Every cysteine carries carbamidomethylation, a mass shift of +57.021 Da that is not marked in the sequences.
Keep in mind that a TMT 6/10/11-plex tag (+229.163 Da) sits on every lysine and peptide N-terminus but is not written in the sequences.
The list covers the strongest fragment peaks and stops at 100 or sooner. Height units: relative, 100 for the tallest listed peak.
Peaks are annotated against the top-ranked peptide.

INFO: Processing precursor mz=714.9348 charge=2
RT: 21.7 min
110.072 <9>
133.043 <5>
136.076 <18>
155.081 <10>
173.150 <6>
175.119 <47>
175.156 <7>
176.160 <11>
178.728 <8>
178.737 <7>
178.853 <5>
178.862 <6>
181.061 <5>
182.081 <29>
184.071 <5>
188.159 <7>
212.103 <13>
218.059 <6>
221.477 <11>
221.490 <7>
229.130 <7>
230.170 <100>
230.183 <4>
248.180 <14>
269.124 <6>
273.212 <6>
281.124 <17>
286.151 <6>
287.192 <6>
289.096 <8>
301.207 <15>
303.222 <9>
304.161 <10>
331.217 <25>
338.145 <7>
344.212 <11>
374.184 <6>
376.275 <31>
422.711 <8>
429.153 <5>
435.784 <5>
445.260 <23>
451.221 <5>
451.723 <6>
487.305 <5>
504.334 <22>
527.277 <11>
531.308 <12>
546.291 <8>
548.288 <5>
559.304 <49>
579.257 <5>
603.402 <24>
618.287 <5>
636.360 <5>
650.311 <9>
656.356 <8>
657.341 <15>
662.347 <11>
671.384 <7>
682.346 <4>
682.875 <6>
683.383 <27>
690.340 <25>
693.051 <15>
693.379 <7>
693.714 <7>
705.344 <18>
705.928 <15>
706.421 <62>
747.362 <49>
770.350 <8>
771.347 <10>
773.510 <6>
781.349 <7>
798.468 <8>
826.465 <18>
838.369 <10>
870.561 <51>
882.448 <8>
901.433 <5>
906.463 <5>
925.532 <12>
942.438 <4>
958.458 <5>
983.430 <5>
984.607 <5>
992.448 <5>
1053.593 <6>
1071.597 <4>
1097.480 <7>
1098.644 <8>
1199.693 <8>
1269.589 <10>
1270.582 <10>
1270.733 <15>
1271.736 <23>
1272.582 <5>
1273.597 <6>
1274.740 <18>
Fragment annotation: y1+ +K 376.275, y2+ +Q 504.334, y3+ +V 603.402, y5+ +GI 773.510, y6+ +P 870.561, y6++ 435.784, y7+ +N 984.607, y8+ +N 1098.644, b1+ +T 331.217, b2+ +N 445.260, b3+ +N 559.304, b4+ +P 656.356, b6+ +GI 826.465, b7+ +V 925.532, b8+ +Q 1053.593, y2-NH3+ 487.305, a1+ 303.222, a3+ 531.308, a6+ 798.468, precursor-H2O++ 705.928, precursor-NH3++ 706.421, NPG internal 269.124, cleaved tag 230.170
Possible identities:
* TNNPGIVQK: near certain, 99%
PTMs: only the fixed ones
Theoretical neutral mass: 1427.8502 Da
Precursor mass error: +3.4 ppm
Share of listed intensity explained: 40%
Bonds covered: 7 of 8
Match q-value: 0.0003
Source protein: ABC transporter substrate-binding protein (DQK91_19555, A0A6P1ZEQ2)
Protein positions: 298-306
Cleavage: one end was not made by the enzyme
Residues whose order the peaks leave open: G5-I6

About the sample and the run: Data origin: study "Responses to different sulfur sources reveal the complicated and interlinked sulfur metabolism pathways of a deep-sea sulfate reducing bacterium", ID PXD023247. Sample source (organism): Oceanidesulfovibrio marinus. Experimental condition: run type: fraction series; strain: CS1; material: cells. For digestion, trypsin was used. The measurements used Q Exactive Plus as the mass spectrometer and HCD for fragmentation.